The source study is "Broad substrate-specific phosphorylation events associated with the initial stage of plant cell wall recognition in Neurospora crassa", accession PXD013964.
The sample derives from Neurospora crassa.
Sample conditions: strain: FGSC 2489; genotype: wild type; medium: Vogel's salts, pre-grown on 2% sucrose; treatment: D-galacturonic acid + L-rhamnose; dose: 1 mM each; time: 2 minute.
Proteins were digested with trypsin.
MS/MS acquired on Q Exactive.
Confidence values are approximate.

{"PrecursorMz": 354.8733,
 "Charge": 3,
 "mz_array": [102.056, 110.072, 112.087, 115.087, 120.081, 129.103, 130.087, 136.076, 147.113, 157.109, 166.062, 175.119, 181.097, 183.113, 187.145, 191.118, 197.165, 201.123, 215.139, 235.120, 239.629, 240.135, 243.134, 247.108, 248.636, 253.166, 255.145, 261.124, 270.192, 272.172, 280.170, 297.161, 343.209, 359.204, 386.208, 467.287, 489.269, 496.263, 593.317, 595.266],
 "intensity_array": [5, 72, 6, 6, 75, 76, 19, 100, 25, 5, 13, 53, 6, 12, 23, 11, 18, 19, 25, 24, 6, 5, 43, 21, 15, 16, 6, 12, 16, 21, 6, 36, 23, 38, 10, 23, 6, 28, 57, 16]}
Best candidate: KLEVPHSPR
Est. probability: 99%
Elemental formula: C47H79N15O13; Calculated mass: 1061.5982 Da; Matched intensity: 35%; Protein match: AMP-activated protein kinase glycogen-binding domain-containing protein (NCU06247, Q7SBR0); Species: Neurospora crassa; Neutral mass: 1061.598 Da; Residues the ladder does not order: K1-V4
Fragment ions:
imm E: 102.06
imm H: 110.07
imm R-NH3: 112.09
y1-H2O: 157.11
y1: 175.12
y4-H2O(2+): 239.63
y4(2+): 248.64
y2-NH3: 255.15
y2: 272.17
y5(2+): 297.16
y3: 359.20
y4: 496.26
y5: 593.32